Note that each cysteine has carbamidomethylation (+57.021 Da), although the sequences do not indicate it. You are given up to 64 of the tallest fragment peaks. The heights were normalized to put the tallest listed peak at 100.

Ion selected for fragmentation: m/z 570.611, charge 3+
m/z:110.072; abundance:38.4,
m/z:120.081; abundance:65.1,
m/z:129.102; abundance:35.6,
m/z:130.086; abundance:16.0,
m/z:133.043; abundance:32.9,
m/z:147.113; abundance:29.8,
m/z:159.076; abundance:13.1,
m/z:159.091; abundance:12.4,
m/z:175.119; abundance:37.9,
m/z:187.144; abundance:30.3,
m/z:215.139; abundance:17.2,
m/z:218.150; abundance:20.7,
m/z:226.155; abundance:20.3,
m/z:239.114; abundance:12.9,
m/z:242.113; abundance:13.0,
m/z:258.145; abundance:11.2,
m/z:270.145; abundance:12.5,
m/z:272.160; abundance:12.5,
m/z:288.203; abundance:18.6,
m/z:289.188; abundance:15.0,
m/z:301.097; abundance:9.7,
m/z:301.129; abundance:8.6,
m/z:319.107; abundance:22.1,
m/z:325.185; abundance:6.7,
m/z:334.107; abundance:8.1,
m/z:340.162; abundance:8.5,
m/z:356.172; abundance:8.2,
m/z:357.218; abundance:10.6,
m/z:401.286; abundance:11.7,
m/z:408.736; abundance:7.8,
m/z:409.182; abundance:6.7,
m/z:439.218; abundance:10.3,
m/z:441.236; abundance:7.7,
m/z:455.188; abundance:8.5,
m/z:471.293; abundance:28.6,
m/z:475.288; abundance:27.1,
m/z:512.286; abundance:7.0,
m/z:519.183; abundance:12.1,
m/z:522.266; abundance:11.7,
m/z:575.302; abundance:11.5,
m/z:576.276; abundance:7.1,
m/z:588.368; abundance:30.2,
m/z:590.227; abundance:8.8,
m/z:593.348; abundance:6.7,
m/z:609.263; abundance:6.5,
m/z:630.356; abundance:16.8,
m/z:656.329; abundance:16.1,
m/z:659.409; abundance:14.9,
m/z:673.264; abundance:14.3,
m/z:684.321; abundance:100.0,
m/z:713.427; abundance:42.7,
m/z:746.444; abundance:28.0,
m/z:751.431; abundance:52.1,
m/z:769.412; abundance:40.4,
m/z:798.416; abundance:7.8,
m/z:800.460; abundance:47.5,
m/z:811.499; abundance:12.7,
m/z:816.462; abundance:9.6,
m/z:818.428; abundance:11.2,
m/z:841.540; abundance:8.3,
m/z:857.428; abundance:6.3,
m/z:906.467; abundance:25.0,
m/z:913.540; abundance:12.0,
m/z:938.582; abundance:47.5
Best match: ADM[+15.9949]GGAATICSAIVSAAK
Confidence in the match: 99%
Modifications: oxidation on M3 | Matched intensity: 31% | Backbone bonds with an ion: 11 of 17 | Protein match: Cytosol aminopeptidase (Lap3, Q9CPY7) | Residues: 304-321 | Protein's organism: Mus musculus | Precursor neutral mass: 1708.811 Da | Stretches of unproven order: A1-M3, G4-A6, T8-I9, V14-S15
Annotation: y1 (147.113), y2 (218.150), y3 (289.188), y5 (475.288), y6 (588.368), y7 (659.409), y8 (746.444), y9 (906.467), b3 (334.107), b6 (519.183), b7 (590.227), y1-H2O (129.102), y1-NH3 (130.086), y3-NH3 (272.160), b6-CH4SO (455.188), b8-H2O (673.264), a2 (159.076), int VSA (258.145), int CSA-H2O (301.097), int CSA (319.107), imm C(cam) (133.043)

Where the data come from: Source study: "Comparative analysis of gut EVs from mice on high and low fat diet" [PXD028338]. The sample derives from Mus musculus. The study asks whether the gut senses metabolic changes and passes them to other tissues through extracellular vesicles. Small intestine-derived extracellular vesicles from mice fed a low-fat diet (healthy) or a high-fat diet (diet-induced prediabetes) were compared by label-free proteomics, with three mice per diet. Small intestine cultured overnight in EV-depleted RPMI; EVs isolated from the conditioned medium by differential ultracentrifugation and sucrose cushion; FASP trypsin digestion; nano-LC C18 Orbitrap positive-mode data-dependent top-15 HCD MS/MS. Sample details: material: small intestine-derived extracellular vesicles; treatment: high-fat diet; extract: ultracentrifugation and sucrose cushion EV pellet. Digestion enzyme: trypsin. Instrument = Q Exactive HF.